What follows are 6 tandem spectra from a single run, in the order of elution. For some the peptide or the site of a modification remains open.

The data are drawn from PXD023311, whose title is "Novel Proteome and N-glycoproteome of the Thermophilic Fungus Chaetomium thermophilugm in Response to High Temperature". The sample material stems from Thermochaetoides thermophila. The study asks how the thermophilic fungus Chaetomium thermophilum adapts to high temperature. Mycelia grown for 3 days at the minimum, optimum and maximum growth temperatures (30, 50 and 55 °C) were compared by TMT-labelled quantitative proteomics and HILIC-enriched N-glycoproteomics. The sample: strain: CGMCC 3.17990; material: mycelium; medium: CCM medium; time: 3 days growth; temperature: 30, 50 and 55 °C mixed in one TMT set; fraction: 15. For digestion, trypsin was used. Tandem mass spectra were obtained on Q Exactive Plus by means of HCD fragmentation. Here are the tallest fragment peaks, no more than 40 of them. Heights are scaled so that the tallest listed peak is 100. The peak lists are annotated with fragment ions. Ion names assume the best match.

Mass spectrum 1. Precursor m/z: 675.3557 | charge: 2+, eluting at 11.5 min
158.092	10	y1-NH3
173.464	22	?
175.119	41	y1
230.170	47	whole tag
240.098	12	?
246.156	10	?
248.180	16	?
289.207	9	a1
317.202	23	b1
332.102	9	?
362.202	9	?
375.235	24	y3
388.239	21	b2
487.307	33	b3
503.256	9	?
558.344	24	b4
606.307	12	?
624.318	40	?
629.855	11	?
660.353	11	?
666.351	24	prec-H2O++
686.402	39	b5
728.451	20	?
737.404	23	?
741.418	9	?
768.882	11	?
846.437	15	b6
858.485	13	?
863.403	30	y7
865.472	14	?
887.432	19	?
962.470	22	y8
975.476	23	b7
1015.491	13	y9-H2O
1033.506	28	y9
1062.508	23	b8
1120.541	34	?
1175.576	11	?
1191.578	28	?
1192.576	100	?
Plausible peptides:
1. [TMT6plex]-SAVAQC[Carbamidomethyl]ESLR - 0.99

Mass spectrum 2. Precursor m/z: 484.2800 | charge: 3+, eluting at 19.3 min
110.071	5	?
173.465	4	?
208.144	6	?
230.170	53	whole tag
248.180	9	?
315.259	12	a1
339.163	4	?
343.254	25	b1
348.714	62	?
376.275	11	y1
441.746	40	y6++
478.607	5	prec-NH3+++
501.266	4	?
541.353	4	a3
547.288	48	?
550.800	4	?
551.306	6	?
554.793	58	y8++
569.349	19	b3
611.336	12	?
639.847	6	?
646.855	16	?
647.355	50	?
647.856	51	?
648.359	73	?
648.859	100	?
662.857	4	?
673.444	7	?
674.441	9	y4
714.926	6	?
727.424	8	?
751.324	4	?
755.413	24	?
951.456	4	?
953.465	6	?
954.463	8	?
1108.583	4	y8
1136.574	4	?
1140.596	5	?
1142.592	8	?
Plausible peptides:
1. [TMT6plex]-LPEGELGQK[TMT6plex], carrying a sodium ion in place of a proton (+21.982 Da) at an undetermined site - 0.90

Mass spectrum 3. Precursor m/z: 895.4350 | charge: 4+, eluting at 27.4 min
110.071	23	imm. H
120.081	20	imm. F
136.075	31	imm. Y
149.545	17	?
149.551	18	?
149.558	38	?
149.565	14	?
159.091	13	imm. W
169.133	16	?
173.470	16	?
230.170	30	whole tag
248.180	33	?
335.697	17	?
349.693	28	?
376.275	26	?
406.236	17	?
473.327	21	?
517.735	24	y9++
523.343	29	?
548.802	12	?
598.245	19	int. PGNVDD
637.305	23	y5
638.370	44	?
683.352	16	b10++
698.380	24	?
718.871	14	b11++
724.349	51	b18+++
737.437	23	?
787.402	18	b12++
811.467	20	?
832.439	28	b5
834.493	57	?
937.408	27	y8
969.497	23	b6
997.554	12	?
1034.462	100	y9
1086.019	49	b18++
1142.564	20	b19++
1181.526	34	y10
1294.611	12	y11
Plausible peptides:
1. [TMT6plex]-WDTISHPIADAHPGNVDDIIFPGQDYNNAR via the M+1 peak - 0.90

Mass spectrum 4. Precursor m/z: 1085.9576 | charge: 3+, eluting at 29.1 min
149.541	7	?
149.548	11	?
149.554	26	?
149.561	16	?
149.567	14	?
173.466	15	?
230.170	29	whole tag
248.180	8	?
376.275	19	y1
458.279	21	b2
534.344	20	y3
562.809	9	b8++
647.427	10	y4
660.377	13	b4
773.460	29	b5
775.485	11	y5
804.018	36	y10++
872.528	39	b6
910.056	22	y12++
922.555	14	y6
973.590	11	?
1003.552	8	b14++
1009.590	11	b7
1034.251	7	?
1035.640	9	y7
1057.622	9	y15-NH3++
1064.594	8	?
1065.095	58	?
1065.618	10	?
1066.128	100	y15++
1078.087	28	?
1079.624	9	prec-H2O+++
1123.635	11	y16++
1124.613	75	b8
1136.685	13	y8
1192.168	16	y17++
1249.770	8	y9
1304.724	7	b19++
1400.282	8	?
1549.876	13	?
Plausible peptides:
1. [TMT6plex]-LDTTLVHDPSQPDK[TMT6plex]LTLFQLGTK[TMT6plex] via the M+1 peak - 0.99

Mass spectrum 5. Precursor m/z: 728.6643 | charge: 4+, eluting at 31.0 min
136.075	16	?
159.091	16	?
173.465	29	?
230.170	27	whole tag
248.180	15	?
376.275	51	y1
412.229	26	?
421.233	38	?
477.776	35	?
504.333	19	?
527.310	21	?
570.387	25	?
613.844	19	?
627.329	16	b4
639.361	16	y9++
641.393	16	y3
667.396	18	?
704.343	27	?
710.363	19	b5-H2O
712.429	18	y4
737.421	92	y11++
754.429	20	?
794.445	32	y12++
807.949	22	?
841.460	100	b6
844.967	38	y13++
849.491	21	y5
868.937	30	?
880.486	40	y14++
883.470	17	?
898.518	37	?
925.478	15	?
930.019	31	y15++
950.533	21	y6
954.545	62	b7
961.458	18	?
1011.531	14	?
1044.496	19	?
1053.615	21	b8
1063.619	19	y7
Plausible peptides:
1. [TMT6plex]-NAPDTILVVATNPVDVLTHAAH[Carbamidomethyl]K[TMT6plex] - 0.75

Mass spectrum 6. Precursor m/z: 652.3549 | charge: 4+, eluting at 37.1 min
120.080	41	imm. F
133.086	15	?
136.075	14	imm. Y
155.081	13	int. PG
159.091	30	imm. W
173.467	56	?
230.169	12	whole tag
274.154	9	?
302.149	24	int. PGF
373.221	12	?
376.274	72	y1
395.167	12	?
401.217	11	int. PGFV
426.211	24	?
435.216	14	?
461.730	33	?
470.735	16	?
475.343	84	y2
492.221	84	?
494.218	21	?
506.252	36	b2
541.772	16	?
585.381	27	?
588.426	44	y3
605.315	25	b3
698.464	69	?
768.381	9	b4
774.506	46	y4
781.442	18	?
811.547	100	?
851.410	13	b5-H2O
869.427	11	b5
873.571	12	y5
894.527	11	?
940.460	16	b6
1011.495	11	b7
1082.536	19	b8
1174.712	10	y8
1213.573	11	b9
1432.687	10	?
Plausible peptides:
1. [TMT6plex]-EM[Oxidation]VYTAAAMFAPGFVWLVK[TMT6plex] via the M+1 peak - 0.99